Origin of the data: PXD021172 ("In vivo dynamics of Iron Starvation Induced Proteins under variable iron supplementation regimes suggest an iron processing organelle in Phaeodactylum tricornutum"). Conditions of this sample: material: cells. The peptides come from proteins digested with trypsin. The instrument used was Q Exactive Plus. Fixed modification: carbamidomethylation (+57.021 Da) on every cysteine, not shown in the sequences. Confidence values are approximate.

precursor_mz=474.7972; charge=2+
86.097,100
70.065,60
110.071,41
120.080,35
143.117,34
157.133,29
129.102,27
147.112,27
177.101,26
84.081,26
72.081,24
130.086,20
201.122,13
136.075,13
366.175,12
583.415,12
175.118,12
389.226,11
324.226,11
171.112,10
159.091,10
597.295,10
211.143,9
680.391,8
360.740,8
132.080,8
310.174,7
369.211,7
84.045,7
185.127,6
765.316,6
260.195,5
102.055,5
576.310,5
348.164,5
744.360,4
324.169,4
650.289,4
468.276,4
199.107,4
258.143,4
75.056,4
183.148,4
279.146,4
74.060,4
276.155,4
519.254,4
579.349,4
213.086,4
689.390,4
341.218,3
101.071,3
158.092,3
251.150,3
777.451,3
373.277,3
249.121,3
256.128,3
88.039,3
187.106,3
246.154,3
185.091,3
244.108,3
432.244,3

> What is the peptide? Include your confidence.
#1 DLHPLLLK: 99%

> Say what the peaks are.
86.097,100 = immonium L/I
70.065,60 = immonium P
110.071,41 = immonium H
120.080,35 = unknown
143.117,34 = unknown
157.133,29 = unknown
129.102,27 = y(1)-H2O
147.112,27 = y(1)
177.101,26 = unknown
84.081,26 = immonium K-NH3
72.081,24 = unknown
130.086,20 = y(1)-NH3
201.122,13 = a(2)
136.075,13 = unknown
366.175,12 = b(3)
583.415,12 = y(5)
175.118,12 = unknown
389.226,11 = unknown
324.226,11 = internal PLL
171.112,10 = unknown
159.091,10 = unknown
597.295,10 = unknown
211.143,9 = internal PL
680.391,8 = unknown
360.740,8 = y(6) 2+
132.080,8 = unknown
310.174,7 = unknown
369.211,7 = unknown
84.045,7 = unknown
185.127,6 = unknown
765.316,6 = unknown
260.195,5 = y(2)
102.055,5 = unknown
576.310,5 = b(5)
348.164,5 = b(3)-H2O
744.360,4 = unknown
324.169,4 = unknown
650.289,4 = unknown
468.276,4 = unknown
199.107,4 = unknown
258.143,4 = unknown
75.056,4 = unknown
183.148,4 = internal PL-CO
279.146,4 = unknown
74.060,4 = unknown
276.155,4 = unknown
519.254,4 = unknown
579.349,4 = unknown
213.086,4 = unknown
689.390,4 = b(6)
341.218,3 = unknown
101.071,3 = unknown
158.092,3 = unknown
251.150,3 = internal LH
777.451,3 = unknown
373.277,3 = y(3)
249.121,3 = unknown
256.128,3 = unknown
88.039,3 = a(1)
187.106,3 = unknown
246.154,3 = unknown
185.091,3 = unknown
244.108,3 = unknown
432.244,3 = unknown

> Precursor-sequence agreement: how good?
m/z (calc) = 474.7975; error = -0.6 ppm.